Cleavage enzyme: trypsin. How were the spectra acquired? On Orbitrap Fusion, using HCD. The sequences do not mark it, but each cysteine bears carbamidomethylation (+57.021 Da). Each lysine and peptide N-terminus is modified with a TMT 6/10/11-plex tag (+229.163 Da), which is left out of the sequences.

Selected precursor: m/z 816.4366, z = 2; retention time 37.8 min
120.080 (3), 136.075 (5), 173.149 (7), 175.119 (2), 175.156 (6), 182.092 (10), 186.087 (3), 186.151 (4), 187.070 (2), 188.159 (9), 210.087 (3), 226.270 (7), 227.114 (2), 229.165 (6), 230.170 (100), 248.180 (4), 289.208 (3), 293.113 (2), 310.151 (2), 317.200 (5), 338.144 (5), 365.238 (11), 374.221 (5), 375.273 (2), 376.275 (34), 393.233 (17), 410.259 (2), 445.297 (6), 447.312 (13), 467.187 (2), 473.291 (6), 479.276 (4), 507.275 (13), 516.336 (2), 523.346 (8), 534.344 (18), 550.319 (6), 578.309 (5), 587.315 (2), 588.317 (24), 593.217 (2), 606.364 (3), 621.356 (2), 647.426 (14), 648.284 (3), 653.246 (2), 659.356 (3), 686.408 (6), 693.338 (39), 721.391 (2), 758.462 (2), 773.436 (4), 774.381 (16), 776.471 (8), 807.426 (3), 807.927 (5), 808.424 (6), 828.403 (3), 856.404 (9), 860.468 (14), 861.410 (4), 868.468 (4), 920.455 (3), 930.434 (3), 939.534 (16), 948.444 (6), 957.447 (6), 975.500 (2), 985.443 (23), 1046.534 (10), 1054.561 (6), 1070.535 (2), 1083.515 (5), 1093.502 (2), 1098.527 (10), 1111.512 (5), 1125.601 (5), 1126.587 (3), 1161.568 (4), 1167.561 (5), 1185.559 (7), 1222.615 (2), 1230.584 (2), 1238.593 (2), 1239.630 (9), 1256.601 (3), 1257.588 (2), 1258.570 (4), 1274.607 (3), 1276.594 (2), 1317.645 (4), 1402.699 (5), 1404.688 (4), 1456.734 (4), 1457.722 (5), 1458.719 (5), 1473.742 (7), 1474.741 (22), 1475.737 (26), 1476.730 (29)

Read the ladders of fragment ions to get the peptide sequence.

Taking the precursor at m/z 816.4366 with its charge of 2+, we get a neutral mass of 1630.859 Da.

The y ions, taken from the C-terminus, build up from water plus a proton (19.018):
y1 376.275: +357.257 = K(+229.16)
y2 447.312: +71.037 = A
y3 534.344: +87.032 = S
y4 647.426: +113.082 = L/I
y5 776.471: +129.045 = E
y6 939.534: +163.063 = Y
y7 1054.561: +115.027 = D
y8 1125.601: +71.040 = A
y9 1239.630: +114.029 = N
Subtract the last y ion from the whole peptide (MH+): 392.24 = Y with the terminal +229.16

From the N-terminus, the b series, with one proton (1.007) as its origin:
b1 393.233: +392.226 = Y with the terminal +229.16
b2 507.275: +114.042 = N
b3 578.309: +71.034 = A
b4 693.338: +115.029 = D
b5 856.404: +163.066 = Y
b6 985.443: +129.039 = E
b7 1098.527: +113.084 = L/I
b8 1185.559: +87.032 = S
b9 1256.601: +71.042 = A
Whole peptide (MH+, less water) minus the last b ion: 357.25 = K(+229.16)

matched_peptide = YNADYELSAK; calculated_mass = 1630.861 Da. The steps do not tell L from I, so the letters chosen there are not shown by the ladders.

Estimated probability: 0.99
Explained peaks: cleaved tag = 230.17, b4 = 693.34, y1 = 376.28, b6 = 985.44, y3 = 534.34, b1 = 393.23, y6 = 939.53, y4 = 647.43, b2 = 507.28, y2 = 447.31, a1 = 365.24, b7 = 1098.53, y9 = 1239.63, b5 = 856.40, y5 = 776.47, b8 = 1185.56, y7 = 1054.56, precursor-NH3++ 13C = 808.42, a3 = 550.32, a6 = 957.45, Y immonium = 136.08, precursor-NH3++ = 807.93, y8 = 1125.60, b8-H2O = 1167.56, b3 = 578.31, a2 = 479.28, precursor-H2O++ = 807.43, a5 = 828.40, b9 = 1256.60, a7 = 1070.54, b9-H2O = 1238.59, y3-H2O = 516.34, y5-H2O = 758.46, y9-NH3 = 1222.62